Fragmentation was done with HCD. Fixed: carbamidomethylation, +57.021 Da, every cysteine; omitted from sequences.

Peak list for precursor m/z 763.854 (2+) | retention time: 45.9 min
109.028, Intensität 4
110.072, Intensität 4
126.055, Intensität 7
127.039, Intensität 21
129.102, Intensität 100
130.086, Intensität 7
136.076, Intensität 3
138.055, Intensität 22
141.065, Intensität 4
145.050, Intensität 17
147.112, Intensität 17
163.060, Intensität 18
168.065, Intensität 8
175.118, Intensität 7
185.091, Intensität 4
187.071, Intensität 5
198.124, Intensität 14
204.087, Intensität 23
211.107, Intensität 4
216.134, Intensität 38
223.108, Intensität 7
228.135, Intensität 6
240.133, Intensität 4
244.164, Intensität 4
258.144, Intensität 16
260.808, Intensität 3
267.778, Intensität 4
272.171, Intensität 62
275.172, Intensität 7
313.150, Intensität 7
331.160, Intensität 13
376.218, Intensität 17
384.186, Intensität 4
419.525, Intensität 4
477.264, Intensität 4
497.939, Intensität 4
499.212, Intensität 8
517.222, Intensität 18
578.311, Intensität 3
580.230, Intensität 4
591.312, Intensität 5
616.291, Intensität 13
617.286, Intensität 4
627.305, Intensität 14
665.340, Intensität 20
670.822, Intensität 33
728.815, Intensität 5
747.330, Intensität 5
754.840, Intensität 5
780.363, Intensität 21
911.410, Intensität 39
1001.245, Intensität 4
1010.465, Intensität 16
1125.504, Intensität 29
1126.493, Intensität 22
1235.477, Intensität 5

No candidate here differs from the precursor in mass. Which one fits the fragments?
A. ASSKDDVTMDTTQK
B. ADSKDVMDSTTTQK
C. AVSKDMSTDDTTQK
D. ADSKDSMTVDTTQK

(B)

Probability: 99%
Peak labels: 147.112: y1 | 275.172: y2 | 376.218: y3 | 477.264: y4 | 578.311: y5 | 665.340: y6 | 780.363: y7 | 911.410: y8 | 1010.465: y9 | 1125.504: y10 | 627.305: y11 2+ | 670.822: y12 2+ | 187.071: b2 | 517.222: b5 | 616.291: b6 | 747.330: b7 | 129.102: y1-H2O | 130.086: y1-NH3 | 258.144: y2-NH3 | 384.186: b4-H2O | 499.212: b5-H2O | 754.840: p-H2O 2+ | 313.150: internal-DSK-H2O | 331.160: internal-DSK